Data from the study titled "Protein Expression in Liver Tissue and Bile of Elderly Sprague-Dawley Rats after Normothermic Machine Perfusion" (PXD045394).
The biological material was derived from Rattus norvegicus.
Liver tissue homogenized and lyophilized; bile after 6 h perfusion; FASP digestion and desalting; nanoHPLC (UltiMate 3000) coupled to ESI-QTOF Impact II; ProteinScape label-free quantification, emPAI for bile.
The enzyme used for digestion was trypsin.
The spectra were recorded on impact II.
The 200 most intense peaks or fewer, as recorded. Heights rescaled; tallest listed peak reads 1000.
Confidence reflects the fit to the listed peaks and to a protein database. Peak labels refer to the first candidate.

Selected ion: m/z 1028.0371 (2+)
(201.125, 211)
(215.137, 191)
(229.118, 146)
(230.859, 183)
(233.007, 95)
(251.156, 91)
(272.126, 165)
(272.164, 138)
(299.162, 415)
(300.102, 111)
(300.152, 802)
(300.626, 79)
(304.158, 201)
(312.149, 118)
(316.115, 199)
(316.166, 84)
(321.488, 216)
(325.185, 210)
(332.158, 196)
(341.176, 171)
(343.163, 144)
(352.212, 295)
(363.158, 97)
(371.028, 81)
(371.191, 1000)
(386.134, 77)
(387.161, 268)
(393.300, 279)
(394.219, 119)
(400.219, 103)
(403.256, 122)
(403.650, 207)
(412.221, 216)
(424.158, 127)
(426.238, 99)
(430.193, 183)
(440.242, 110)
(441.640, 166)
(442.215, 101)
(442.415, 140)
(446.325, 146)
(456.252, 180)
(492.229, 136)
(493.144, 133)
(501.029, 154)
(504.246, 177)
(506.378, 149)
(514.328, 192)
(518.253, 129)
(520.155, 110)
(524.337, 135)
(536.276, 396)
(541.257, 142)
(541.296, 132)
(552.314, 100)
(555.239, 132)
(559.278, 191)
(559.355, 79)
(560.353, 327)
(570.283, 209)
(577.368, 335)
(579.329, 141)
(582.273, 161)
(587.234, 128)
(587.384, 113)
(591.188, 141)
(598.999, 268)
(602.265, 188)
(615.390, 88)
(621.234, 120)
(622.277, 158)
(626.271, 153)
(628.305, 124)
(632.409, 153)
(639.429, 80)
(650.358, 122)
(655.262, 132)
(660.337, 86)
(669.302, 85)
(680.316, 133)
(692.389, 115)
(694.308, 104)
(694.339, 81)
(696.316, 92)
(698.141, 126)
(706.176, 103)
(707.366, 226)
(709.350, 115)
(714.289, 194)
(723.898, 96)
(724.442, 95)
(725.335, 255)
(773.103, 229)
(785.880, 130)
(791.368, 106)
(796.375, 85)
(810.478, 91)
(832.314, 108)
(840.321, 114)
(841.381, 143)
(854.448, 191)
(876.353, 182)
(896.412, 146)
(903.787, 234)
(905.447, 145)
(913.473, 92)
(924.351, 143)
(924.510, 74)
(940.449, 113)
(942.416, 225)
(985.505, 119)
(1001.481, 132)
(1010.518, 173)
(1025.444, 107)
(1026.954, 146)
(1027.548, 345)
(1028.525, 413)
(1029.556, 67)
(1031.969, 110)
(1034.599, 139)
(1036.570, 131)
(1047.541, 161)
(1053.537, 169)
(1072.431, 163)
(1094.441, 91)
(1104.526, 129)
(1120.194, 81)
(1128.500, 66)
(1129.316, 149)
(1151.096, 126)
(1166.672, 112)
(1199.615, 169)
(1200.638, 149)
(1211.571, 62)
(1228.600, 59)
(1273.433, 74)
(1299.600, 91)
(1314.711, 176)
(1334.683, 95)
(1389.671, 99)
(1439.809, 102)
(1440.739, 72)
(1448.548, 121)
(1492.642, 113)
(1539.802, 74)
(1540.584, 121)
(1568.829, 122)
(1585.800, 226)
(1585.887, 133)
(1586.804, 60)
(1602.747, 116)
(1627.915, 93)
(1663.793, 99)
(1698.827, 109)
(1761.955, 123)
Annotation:
ion	m/z
y5	587.384
y6	724.442
y8	924.510
y10	1199.615
y14	1585.800
b2	229.118
b3	300.152
b4	371.191
b8-H2O	725.335
b10-H2O	985.505
a2	201.125
a3	272.164
y14 13C	1586.804
Candidates:
- VEAAVGESLFQEAHEVVLK (90%)
Elemental formula: C92H147N23O30
Error: -4.3 ppm
Share of listed intensity explained: 14%
Bonds covered: 8 of 18
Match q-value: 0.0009
Observed mass: 2054.060 Da